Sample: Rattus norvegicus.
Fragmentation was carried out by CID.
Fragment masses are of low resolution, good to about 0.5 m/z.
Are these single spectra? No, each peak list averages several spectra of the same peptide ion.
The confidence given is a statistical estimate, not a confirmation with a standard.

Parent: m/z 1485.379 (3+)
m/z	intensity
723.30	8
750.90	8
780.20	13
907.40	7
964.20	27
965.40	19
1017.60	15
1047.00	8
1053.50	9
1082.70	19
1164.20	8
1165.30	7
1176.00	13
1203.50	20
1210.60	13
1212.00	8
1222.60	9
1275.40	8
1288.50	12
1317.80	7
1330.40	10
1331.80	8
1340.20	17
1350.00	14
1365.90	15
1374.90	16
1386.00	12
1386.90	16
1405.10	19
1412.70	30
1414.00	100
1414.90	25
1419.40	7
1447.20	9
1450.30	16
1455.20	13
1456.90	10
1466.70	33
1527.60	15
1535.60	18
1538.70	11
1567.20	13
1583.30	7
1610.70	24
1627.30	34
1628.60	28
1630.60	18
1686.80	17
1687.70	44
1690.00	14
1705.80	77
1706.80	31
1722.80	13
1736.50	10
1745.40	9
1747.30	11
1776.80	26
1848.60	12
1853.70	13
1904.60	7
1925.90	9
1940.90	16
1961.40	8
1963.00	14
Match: LRAPEQSGTAATSDAATPGAAGGAVAAAAGGAAPASGASATVGTGGDAGC(cam)AAK
Confidence in the match: 90%
Close rivals: n/a
Cleavages seen: 14 of 52; Protein: CaM kinase-like vesicle-associated protein (Camkv, Q63092); Location: 326-378; Species: Rattus norvegicus
Assignments:
1414.00 → y36(2+)
1705.80 → y20
1627.30 → y41-18(2+)
1706.80 → y20 isotope
1628.60 → b17
964.20 → y11
1776.80 → y21
1610.70 → b17-18 or b39(2+)
1535.60 → y39(2+)
1686.80 → y42(2+)
1450.30 → b35-18(2+) or y17
1527.60 → b16
1176.00 → b27(2+)
1567.20 → b38(2+)
1455.20 → y37-18(2+)
1722.80 → y43(2+)
1853.70 → b20
1275.40 → b30(2+)
1212.00 → b28(2+)
907.40 → y10
1904.60 → y23